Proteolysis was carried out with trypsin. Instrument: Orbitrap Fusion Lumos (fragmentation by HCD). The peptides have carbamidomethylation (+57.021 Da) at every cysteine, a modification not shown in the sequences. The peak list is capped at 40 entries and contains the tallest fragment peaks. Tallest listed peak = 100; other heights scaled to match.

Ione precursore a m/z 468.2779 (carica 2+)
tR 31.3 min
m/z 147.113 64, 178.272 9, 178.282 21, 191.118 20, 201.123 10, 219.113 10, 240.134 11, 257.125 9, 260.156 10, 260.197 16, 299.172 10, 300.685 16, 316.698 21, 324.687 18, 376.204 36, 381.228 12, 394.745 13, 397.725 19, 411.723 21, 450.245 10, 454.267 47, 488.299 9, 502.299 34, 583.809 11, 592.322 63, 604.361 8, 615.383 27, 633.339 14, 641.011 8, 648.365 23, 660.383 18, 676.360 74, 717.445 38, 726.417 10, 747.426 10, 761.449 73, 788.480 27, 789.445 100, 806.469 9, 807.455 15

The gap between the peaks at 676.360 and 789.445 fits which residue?
Delta = 113.085; match: leucine or isoleucine (L/I) (residue mass 113.084).

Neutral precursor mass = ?
Neutral mass = 2 × (m/z − 1.00728) = 934.541 Da.

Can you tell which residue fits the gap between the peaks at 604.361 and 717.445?
The residue matching the gap of 113.084 is leucine or isoleucine (L/I), residue mass 113.084.

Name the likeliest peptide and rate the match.
- FAIRGMLK: 99%

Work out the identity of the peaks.
147.113 = y1; 191.118 = a2; 219.113 = b2; 260.197 = y2; 394.745 = y7(2+); 488.299 = b4; 604.361 = y5; 648.365 = a6; 676.360 = b6; 717.445 = y6; 761.449 = a7; 788.480 = y7; 789.445 = b7
Probably mixed in: VGHVGPLQIGQAVK [z=3] - 450.245 = b5; 502.299 = y5; 615.383 = y6; 660.383 = b7